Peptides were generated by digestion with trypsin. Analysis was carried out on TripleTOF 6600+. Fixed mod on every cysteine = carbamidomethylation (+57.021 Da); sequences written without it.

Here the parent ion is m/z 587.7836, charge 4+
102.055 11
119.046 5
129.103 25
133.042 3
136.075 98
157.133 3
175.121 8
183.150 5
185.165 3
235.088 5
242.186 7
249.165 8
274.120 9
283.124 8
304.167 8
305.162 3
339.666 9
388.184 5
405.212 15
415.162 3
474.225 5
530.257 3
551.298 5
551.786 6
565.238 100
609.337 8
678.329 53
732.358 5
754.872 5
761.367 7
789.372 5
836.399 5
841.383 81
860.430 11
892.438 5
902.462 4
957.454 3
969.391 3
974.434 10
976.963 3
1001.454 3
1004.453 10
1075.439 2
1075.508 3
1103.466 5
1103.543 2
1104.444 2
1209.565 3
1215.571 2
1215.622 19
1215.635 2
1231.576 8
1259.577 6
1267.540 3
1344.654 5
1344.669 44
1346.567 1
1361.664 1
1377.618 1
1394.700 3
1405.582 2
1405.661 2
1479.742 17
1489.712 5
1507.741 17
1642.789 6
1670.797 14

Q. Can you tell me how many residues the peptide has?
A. Number of residues: 19.

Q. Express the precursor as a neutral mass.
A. 2347.105 Da, obtained as 4 × (m/z − 1.00728).

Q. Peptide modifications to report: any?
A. No modification to report.

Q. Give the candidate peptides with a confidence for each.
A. IKYGIFHAGNNEYYICTER (98%)

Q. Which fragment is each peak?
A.
102.055	imm. E
133.042	imm. C(cam)
136.075	imm. Y
175.121	y1
242.186	b2
274.120	y4-H2O²⁺
283.124	y4²⁺
304.167	y2
339.666	y5²⁺
388.184	y3-NH3
405.212	y3
551.298	b10²⁺
565.238	y4
678.329	y5
841.383	y6
892.438	b15²⁺
1004.453	y7
1215.622	b11
1344.669	b12
1479.742	a13
1489.712	b13-H2O
1507.741	b13
1670.797	b14

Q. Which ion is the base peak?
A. At m/z 565.238: y4, corresponding to the last 4 residues (CTER), charge 1+.

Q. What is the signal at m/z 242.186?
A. You are looking at b2 at m/z 242.186, which corresponds to the first 2 residues (IK), charge 1+.

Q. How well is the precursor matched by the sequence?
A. Taking 587.7837 as the calculated m/z, the error equals -0.1 ppm.

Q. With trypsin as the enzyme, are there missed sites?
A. The chain stayed uncut after K2, which makes 1.